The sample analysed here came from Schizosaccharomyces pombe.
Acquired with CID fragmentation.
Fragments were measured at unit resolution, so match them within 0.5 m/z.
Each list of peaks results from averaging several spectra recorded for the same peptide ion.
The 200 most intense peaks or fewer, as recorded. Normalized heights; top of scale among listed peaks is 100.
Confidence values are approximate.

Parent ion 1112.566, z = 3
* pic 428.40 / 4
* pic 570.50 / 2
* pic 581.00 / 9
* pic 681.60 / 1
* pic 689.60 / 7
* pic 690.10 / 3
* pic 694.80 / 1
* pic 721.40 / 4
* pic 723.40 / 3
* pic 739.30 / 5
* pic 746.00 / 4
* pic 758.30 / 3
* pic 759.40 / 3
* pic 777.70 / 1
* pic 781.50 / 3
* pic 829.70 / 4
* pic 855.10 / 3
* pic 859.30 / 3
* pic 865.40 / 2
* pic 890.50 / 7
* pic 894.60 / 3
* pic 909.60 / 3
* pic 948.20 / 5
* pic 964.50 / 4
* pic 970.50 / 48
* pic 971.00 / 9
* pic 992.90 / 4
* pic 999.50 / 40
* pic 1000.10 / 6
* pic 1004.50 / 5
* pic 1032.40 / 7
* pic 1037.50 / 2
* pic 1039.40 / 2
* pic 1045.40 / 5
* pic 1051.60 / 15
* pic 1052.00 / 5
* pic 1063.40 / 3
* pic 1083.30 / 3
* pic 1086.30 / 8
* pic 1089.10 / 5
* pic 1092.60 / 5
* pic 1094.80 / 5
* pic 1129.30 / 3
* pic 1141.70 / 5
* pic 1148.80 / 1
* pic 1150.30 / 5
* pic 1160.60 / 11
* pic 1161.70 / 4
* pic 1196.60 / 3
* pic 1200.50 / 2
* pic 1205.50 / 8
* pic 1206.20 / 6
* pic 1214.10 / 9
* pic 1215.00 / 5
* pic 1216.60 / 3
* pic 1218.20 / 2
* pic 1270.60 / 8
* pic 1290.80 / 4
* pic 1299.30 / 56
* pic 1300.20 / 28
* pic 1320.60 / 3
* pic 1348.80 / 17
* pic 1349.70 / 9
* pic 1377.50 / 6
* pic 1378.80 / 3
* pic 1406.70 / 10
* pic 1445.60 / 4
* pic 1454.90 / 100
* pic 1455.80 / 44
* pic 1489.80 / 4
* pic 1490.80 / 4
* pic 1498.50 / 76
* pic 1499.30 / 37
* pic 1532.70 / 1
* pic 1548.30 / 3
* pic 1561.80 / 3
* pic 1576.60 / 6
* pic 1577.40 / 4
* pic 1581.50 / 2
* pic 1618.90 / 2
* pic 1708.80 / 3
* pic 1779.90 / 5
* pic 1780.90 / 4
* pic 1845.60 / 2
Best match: ALGVSPDVGLQQYIDAFAIGC(cam)PPHAGGGIGLER
Reliability: confident
Modifications: carbamidomethylation on C21
Molecular formula: C148H231N41O45S
Intensity explained: 62%
Backbone bonds with an ion: 19 of 32
Protein: Aspartate--tRNA ligase, cytoplasmic (dps1, O74407)
Residues: 522-554
Order taken from the database: A1-L2, G3-V4, P6-D7, I19-G20, P22-A25, G26-E32
Fragment annotation: 428.40 b5; 581.00 y12++; 739.30 b8; 746.00 y15++; 758.30 y8; 781.50 y16++; 855.10 y17++; 890.50 y18++; 909.60 b10; 948.20 y19++; 970.50 y28+++; 971.00 b19-H2O++; 999.50 y29+++ or b20-H2O++; 1004.50 y20++; 1037.50 b11; 1051.60 y31+++; 1086.30 y21++; 1150.30 y22++; 1160.60 y12; 1161.70 y12 M+1; 1214.10 y23++; 1270.60 y24++; 1299.30 y25++; 1320.60 y13; 1348.80 y26++; 1454.90 y28++; 1498.50 y29++; 1561.80 y16; 1581.50 b32++; 1708.80 y17; 1779.90 y18; 1780.90 y18 M+1